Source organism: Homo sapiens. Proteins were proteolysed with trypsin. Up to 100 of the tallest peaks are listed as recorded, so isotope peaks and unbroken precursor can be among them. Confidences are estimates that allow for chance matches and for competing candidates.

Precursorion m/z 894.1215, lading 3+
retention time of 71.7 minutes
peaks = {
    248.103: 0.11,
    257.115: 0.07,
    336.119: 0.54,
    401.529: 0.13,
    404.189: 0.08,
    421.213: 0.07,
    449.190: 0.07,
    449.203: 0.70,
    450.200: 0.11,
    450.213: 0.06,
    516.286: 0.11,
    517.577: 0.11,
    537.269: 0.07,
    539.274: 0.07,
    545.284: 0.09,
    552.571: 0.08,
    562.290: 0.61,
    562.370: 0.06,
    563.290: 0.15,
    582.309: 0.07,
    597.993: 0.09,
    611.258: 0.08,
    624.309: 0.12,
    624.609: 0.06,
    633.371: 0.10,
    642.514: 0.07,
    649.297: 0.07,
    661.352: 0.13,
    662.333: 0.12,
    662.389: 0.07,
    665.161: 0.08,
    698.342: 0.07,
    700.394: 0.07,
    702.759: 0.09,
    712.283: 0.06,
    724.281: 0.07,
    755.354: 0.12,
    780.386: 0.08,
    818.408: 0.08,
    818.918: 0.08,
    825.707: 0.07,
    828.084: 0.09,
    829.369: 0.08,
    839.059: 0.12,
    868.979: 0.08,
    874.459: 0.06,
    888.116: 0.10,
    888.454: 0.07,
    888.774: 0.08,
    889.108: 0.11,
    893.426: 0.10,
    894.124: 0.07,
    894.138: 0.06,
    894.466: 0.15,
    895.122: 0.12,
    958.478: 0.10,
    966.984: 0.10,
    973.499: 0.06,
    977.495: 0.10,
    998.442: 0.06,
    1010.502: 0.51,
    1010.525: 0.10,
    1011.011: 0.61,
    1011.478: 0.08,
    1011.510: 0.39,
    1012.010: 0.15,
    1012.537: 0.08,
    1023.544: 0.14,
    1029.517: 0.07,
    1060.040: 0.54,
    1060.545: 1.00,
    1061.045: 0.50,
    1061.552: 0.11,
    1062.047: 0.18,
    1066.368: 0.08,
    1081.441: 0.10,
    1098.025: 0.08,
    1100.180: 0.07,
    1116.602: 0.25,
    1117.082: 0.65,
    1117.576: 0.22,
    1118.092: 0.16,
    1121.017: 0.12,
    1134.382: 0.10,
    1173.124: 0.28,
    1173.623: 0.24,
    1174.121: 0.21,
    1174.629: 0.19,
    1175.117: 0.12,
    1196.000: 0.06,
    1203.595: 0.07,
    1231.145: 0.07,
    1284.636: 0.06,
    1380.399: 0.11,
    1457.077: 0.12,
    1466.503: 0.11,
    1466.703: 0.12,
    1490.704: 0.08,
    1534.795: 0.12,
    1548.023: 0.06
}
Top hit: [+57.0215]-YDLLVSNAIQFLASVC[+57.0215]ERPHYK (confidence 40%); none of these (confidence 60%)
Annotated peaks: b2 = 336.119, a3 = 421.213, b3 = 449.203, b4 = 562.290, b4 iso1 = 563.290, b5 = 661.352, y5 = 700.394, y14(2+) = 874.459, prec-H2O(3+) = 888.116, prec-H2O(3+) iso1 = 888.454, prec(3+) = 894.124, prec(3+) iso1 = 894.466, y16-NH3(2+) = 958.478, y16(2+) = 966.984, y17(2+) = 1010.502, y17(2+) iso1 = 1011.011, y17(2+) iso2 = 1011.510, y17(2+) iso3 = 1012.010, b9-NH3 = 1029.517, y18(2+) = 1060.040, b18-NH3(2+) = 1060.545, b18-NH3(2+) iso1 = 1061.045, b18-NH3(2+) iso2 = 1061.552, b18-NH3(2+) iso3 = 1062.047, y19(2+) = 1116.602, y20(2+) = 1173.124, y20(2+) iso1 = 1173.623, y20(2+) iso2 = 1174.121, y20(2+) iso3 = 1174.629